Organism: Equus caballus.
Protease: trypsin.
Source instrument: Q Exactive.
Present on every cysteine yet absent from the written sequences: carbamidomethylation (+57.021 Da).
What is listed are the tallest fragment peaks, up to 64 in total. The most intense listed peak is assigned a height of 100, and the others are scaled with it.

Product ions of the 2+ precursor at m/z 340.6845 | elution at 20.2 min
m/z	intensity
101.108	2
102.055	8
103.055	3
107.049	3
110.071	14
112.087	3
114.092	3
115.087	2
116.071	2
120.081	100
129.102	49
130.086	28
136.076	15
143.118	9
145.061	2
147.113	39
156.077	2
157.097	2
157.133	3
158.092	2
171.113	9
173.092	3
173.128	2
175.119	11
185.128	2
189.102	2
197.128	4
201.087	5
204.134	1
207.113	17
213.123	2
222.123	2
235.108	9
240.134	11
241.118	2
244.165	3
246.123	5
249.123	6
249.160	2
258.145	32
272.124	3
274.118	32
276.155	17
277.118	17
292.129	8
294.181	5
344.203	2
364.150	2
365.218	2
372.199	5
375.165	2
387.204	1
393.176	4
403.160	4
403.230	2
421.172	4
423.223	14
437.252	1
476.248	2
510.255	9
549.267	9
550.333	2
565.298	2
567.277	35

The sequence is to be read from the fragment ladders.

The precursor, m/z 340.6845 with charge state 2+, has neutral mass 679.354 Da.

Stepping through the y ions from the C-terminus, beginning from water plus a proton (19.018):
y? 276.155: +257.137 = perhaps E + K, or R + T (order unknown)
y? 423.223: +147.068 = F
y? 510.255: +87.032 = S
y? 567.277: +57.022 = G
End of the y ladder to MH+: 113.08 = L/I

Series: b; read from: N-terminus; start: a proton (1.007):
b2 171.113: +170.106 = perhaps A + V, or G + L/I (order unknown)
b3 258.145: +87.032 = S
b? 549.267: +291.122 = perhaps Q + Y (order unknown)
MH+ - H2O - last b ion: 113.08 = L/I

b 549.267 plus y 276.155 differs from the neutral mass plus two protons by 144.05 = perhaps G + S (order unknown)

Result: LGSF(144.05 Da)L, incomplete where a mass is shown. L is written for L/I.

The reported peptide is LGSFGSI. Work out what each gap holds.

144.05 = GS (calculated 144.053)
Its calculated mass is 679.354 Da, and the precursor gives 679.354.

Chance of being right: 0.98
Peak labels: y1-H2O at 114.092; imm(F) at 120.081; a2 at 143.118; int GS at 145.061; b2 at 171.113; int SF-CO at 207.113; int SF at 235.108; b3-H2O at 240.134; b3 at 258.145; int GSF-H2O at 274.118; y3 at 276.155; int GSF at 292.129; b4-H2O at 387.204; y4 at 423.223; y5 at 510.255; b6 at 549.267; y6 at 567.277